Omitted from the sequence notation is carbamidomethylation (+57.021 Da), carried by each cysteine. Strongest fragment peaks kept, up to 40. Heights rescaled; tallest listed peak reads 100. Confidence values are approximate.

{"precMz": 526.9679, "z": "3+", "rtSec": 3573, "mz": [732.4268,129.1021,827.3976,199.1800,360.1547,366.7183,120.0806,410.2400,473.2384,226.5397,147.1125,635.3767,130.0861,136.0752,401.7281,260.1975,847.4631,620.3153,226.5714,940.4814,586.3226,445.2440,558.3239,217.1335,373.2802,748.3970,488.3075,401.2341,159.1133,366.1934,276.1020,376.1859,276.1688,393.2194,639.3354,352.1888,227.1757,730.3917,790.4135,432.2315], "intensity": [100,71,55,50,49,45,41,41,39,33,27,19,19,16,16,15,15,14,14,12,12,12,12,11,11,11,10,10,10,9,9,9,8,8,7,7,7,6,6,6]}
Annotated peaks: 147.1125 y1; 260.1975 y2; 373.2802 y3; 488.3075 y4; 635.3767 y5; 732.4268 y6; 366.7183 y6^2; 276.1688 b2; 748.3970 b6; 847.4631 b7; 129.1021 y1-H2O; 130.0861 y1-NH3; 730.3917 b6-H2O; 366.1934 b6-NH3^2; 360.1547 PFD internal; 376.1859 FDL internal; 473.2384 PFDL internal; 586.3226 PFDLL internal; 120.0806 imm F
Possible peptides:
#1 KFKQESVPFDLLK 99%
Modifications: none
Formula: C75H119N17O20
Matched intensity: 59%
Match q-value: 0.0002
Species: Fervidobacterium changbaicum
Residues the ladder does not order: K1-F2, K3-S6

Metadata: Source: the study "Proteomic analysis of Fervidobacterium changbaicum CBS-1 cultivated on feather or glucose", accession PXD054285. Derived from Fervidobacterium changbaicum. Bead-beating protein extraction, short SDS-PAGE migration, single band excision, cysteine alkylation, trypsin digestion; Exploris 480 data-dependent acquisition, label-free spectral counting. Enzyme used for proteolysis: trypsin. Measurements were performed with Orbitrap Exploris 480 as the instrument.